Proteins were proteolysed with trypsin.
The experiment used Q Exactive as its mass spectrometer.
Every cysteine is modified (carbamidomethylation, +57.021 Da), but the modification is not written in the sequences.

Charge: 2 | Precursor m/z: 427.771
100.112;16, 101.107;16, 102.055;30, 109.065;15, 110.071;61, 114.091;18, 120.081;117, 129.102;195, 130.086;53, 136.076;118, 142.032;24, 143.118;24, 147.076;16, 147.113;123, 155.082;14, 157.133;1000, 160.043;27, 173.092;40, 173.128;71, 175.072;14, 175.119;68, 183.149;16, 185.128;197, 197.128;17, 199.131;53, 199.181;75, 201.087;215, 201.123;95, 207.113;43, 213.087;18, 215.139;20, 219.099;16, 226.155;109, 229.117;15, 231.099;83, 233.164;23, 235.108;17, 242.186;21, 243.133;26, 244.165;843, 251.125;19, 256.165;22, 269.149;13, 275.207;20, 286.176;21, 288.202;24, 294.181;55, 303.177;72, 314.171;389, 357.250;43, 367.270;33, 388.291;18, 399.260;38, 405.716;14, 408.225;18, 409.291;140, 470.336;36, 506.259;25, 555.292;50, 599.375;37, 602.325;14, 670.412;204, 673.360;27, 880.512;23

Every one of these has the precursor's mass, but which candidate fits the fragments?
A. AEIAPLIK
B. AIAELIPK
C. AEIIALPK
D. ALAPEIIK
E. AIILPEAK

B - AIAELIPK. Compare the matched b and y ions: 4 for A, 8 for B, 5 for C, 5 for D and 3 for E.

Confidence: 0.99
Fragment matches:
- y(1), 147.113
- y(2), 244.165
- y(3), 357.250
- y(4), 470.336
- y(5), 599.375
- y(6), 670.412
- b(2), 185.128
- b(3), 256.165
- y(1)-H2O, 129.102
- y(1)-NH3, 130.086
- y(2)-H2O, 226.155
- a(2), 157.133
- internal-AE-CO, 173.092
- internal-AE, 201.087
- internal-EL-CO, 215.139
- internal-EL, 243.133
- internal-IAE, 314.171
- immonium K, 101.107
- immonium E, 102.055